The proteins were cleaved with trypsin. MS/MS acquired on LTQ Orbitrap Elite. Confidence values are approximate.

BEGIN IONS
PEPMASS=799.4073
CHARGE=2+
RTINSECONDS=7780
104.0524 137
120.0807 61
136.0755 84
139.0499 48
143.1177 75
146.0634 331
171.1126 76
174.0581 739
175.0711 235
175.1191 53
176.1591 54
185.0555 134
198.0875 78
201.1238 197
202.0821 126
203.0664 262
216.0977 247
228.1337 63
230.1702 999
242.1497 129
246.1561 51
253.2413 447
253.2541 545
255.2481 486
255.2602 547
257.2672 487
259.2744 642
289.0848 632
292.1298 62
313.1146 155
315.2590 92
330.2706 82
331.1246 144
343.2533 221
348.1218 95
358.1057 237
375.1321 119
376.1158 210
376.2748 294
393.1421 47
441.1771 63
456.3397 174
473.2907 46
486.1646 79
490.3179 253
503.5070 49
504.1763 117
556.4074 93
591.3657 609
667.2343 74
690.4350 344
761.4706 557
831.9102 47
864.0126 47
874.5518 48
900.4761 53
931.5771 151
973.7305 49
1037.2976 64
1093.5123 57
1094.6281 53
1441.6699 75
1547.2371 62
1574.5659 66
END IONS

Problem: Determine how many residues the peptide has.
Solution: Its length is 12 residues.

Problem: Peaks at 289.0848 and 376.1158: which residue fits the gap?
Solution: Delta = 87.0310; match: serine (S) (residue mass 87.0320).

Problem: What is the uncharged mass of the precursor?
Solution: 1596.800 Da, which is the difference m/z − 1.00728 multiplied by 2.

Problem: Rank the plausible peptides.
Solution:
#1 (ac)-MDSQYGIAVTNK(tmt) 99%

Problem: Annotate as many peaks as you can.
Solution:
* 104.0524 = immonium M
* 136.0755 = immonium Y
* 146.0634 = a1
* 174.0581 = b1
* 230.1702 = cleaved tag
* 242.1497 = int. GIA
* 289.0848 = b2
* 313.1146 = int. DSQ-H2O
* 331.1246 = int. DSQ
* 348.1218 = a3
* 358.1057 = b3-H2O
* 376.1158 = b3
* 376.2748 = y1
* 473.2907 = y2-NH3
* 486.1646 = b4-H2O
* 490.3179 = y2
* 504.1763 = b4
* 591.3657 = y3
* 667.2343 = b5
* 690.4350 = y4
* 761.4706 = y5
* 874.5518 = y6
* 931.5771 = y7
* 1094.6281 = y8